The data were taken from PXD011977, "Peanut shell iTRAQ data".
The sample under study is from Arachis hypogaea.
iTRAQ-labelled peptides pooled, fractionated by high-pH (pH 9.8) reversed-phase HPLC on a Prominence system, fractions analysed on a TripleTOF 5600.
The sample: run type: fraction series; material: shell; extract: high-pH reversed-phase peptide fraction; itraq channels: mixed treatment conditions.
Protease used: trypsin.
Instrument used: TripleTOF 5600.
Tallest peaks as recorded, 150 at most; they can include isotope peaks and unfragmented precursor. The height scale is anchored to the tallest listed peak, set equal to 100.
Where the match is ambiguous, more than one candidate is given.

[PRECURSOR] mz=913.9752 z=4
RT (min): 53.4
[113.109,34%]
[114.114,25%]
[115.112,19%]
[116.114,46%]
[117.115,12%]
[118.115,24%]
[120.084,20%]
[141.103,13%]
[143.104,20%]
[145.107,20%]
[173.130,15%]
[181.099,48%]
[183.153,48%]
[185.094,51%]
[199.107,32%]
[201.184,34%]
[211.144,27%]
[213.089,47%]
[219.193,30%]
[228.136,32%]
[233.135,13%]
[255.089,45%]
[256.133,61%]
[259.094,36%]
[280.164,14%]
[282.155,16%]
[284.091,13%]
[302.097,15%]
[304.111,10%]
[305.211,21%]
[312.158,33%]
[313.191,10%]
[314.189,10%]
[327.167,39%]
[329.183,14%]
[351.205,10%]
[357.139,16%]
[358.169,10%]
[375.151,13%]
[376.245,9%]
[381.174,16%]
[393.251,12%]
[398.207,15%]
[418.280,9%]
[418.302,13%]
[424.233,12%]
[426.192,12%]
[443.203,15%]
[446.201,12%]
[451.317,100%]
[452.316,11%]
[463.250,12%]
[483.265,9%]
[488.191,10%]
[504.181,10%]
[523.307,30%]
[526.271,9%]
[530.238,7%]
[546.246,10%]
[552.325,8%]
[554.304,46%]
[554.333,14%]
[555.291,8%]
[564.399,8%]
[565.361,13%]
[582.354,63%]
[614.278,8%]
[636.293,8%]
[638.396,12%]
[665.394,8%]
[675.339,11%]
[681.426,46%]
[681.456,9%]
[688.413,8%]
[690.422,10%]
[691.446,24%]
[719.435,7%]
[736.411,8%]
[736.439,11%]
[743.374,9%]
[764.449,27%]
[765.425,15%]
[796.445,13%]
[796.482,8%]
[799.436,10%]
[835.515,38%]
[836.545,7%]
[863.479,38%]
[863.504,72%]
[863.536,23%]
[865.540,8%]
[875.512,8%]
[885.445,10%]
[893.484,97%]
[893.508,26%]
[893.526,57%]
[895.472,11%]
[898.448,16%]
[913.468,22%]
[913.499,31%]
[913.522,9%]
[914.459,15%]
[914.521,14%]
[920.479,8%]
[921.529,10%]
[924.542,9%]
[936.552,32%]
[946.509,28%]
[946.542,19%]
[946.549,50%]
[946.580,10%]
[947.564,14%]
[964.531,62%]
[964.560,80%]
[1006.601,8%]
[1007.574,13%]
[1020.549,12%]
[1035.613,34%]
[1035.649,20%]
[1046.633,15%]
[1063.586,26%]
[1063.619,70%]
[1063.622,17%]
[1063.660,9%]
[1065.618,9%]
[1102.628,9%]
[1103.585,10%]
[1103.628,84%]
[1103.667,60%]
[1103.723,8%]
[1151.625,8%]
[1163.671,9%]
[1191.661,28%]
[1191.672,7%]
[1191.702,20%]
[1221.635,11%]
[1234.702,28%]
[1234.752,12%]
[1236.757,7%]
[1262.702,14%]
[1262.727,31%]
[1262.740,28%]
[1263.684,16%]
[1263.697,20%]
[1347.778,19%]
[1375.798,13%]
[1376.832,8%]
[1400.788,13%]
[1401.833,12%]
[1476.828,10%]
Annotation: 451.317 y1; 582.354 y2; 681.426 y3; 796.445 y4; 893.508 y5; 1006.601 y6; 1103.628 y7; 552.325 y7(2+); 1400.788 y10; 736.439 y11(2+); 185.094 b2; 256.133 b3; 327.167 b4; 398.207 b5; 554.304 b6; 764.449 b8; 863.504 b9; 964.560 b10; 1063.622 b11; 1191.702 b12; 1262.727 b13; 1375.798 b14; 688.413 b14(2+); 875.512 y5-18; 946.549 b10-18; 523.307 b11-18(2+); 895.472 b18-18(2+); 228.136 a3; 835.515 a9; 302.097 int(EGD); 312.158 int(PDV); 329.183 int(TVQ); 375.151 int(ATDS); 305.211 intact tag; 113.109 reporter; 114.114 reporter; 115.112 reporter; 116.114 reporter; 117.115 reporter; 118.115 reporter; 452.316 y1 iso1
Possible sequences:
* [+42.0106]-AAAAARPIVTVQALEGDMATDSAPTVPLPDVMK[+304.2054] - 99%
Mods: acetylation on the N-terminus and an iTRAQ 8-plex tag on K33
Chemical formula: C152[13C]7H266N41[15N]O51S2
Theoretical neutral mass: 3651.9159 Da
Matched intensity: 39%
Cleavages seen: 21 of 32